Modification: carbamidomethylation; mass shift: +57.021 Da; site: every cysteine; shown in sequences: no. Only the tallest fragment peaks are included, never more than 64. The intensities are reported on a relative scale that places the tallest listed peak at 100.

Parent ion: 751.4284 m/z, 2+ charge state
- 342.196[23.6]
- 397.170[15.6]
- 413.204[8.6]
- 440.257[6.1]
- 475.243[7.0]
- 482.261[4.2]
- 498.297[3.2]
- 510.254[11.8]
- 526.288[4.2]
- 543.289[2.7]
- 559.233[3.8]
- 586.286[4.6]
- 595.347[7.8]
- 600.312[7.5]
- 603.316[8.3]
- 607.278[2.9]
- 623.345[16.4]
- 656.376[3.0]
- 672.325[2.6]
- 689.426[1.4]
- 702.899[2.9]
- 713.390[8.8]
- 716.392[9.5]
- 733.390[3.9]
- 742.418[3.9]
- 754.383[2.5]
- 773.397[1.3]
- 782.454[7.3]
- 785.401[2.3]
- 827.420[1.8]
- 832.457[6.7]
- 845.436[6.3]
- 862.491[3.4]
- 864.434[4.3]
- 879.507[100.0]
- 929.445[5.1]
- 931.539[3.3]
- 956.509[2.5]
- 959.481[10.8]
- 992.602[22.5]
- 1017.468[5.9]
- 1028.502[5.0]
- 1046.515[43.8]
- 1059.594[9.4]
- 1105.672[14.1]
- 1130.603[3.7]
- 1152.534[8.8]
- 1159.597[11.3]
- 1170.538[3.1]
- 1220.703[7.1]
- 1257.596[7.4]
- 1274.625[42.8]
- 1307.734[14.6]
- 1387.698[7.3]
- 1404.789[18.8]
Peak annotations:
- 782.45: y7
- 879.51: y8 +P
- 440.26: y8^2
- 992.60: y9 +L
- 1105.67: y10 +I
- 1220.70: y11 +D
- 1307.73: y12 +S
- 1404.79: y13 +P
- 702.90: y13^2
- 397.17: b4
- 510.25: b5 +I
- 623.35: b6 +L
- 482.26: a5
- 595.35: a6
- 742.42: parent-H2O^2
- 413.20: int(PSDI)
- 526.29: int(PSDIL)
Putative IDs:
1. PPSDILPPNSLPVR (0.99)
Modified residues: none
Matched intensity: 48%
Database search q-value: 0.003
Measured neutral mass: 1500.842 Da
Peptide ends: one end was not made by the enzyme

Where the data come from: The sample material stems from Arabidopsis thaliana. The proteins underwent trypsin digestion. Tandem mass spectra were obtained on Q Exactive.